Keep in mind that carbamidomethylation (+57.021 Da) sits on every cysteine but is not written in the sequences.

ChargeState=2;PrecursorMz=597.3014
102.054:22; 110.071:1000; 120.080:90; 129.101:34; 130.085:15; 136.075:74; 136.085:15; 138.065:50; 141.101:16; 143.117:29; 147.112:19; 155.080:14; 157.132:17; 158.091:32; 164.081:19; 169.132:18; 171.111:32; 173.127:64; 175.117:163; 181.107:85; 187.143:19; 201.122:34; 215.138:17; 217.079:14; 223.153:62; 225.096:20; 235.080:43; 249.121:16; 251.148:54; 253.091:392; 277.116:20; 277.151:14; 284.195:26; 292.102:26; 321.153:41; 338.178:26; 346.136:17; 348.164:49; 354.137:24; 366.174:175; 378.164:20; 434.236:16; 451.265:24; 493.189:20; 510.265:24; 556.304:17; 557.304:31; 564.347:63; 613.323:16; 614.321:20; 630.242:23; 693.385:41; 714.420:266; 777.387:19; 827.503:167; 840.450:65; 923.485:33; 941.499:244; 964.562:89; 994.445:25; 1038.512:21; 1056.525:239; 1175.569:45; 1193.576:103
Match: HDTFELLYR
Reliability: 0.99
Competing matches: nothing close
Elemental formula: C55H80N14O16; Precursor error: +0.5 ppm; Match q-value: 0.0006; Residues whose order the peaks leave open: none
Ion assignments:
y1 175.117
y2 338.178
y3 451.265
y4 564.347
y5 693.385
y6 840.450
y7 941.499
y8 1056.525
b2 253.091
b3 354.137
b5 630.242
y1-NH3 158.091
y2-NH3 321.153
y3-NH3 434.236
y7-H2O 923.485
y8-H2O 1038.512
b2-H2O 235.080
a2 225.096
prec 1193.576
int(DT) 217.079
int(TF) 249.121
int(FE) 277.116
int(LY) 277.151
int(TFE) 378.164
int(DTFE) 493.189
imm(E) 102.054
imm(H) 110.071
imm(F) 120.080
imm(Y) 136.075

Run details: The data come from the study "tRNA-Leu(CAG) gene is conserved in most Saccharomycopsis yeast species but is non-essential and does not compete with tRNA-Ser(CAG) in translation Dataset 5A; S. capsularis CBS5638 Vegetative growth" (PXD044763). Material from Saccharomycopsis capsularis was analysed. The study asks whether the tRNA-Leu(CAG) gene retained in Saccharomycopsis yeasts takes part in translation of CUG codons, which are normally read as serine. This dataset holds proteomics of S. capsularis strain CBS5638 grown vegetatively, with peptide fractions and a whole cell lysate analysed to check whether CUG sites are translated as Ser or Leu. Experimental condition: strain: CBS5638; material: cells; time: 3 days (vegetative growth); medium: YPD agar. Digestion: trypsin. The mass spectrometer was Q Exactive. Fragment peaks have been charge-reduced to 1+ wherever their charge could be determined.